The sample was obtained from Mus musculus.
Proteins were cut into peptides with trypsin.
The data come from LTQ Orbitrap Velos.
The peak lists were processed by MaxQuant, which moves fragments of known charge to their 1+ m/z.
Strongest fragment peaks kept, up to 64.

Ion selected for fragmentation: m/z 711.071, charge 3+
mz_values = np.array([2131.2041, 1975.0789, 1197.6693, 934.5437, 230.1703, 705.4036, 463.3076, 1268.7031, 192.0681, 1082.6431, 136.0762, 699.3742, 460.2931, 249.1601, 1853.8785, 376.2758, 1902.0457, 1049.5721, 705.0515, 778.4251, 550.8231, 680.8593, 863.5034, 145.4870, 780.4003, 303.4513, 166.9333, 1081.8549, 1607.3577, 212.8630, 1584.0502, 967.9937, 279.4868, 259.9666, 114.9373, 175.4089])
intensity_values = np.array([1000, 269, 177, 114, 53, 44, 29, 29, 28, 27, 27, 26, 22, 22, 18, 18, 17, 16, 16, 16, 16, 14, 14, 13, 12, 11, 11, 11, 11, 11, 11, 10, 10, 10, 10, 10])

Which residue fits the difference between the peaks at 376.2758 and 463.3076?
Gap of 87.0318 observed, consistent with residue mass 87.0320 for serine (S).

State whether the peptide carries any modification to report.
Yes; a TMT 6/10/11-plex tag on the N-terminus, a TMT 6/10/11-plex tag on K3, deamidation on Q9 and a TMT 6/10/11-plex tag on K14.

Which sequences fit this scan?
{"[TMT6plex]-GFK[TMT6plex]GAYDAQ[Deamidated]GTLSK[TMT6plex]": 0.98}

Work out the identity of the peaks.
y(1) (376.28), y(2) (463.31), y(6) (863.50), y(7) (934.54), y(8) (1049.57), b(5)++ (460.29), b(6) (1082.64), b(7) (1197.67), b(8) (1268.70), b(9)++ (699.37), p-NH3+++ (705.40), p (2131.20), imm. Y (136.08), intact tag (230.17)

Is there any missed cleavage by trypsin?
Uncut after K3; total 1.

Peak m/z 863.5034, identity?
The peak at m/z 863.5034 is y(6): the last 6 residues (QGTLSK), charge 1+.

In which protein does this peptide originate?
Isoform 4 of Myelin basic protein (Mbp, P04370-4), residues 164 to 177; number of other genes with the same peptide: 1.